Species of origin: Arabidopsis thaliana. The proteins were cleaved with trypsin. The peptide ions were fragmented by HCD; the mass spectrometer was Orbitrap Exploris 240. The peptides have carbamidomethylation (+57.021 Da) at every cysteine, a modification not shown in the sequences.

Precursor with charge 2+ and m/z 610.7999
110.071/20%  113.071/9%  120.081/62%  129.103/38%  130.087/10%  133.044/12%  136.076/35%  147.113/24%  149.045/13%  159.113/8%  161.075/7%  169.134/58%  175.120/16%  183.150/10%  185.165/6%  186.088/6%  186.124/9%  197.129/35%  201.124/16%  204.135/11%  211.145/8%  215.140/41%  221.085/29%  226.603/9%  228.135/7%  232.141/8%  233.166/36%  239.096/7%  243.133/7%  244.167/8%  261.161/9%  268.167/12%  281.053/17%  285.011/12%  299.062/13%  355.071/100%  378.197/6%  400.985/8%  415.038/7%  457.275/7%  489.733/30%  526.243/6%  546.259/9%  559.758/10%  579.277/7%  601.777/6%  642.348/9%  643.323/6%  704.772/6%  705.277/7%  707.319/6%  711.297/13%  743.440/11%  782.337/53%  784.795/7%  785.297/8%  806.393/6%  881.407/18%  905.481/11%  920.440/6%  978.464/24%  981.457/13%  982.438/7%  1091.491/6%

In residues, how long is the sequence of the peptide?
12 residues in total.

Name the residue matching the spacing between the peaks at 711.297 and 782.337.
The spacing comes out at 71.040. That corresponds to alanine (A), residue mass 71.037.

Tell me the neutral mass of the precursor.
1219.585 Da; that is (m/z − 1.00728) times 2.

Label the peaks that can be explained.
y1-18 at 129.103 | y1-17 at 130.087 | y1 at 147.113 | y2-18 at 186.124 | y2 at 204.135 | a2 at 215.140 | b2 at 243.133 | PVA internal at 268.167 | y4 at 378.197 | y10^2 at 489.733 | y7 at 711.297 | y8 at 782.337 | y9 at 881.407 | y10 at 978.464

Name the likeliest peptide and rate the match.
* EIPVASMDSSGK 99%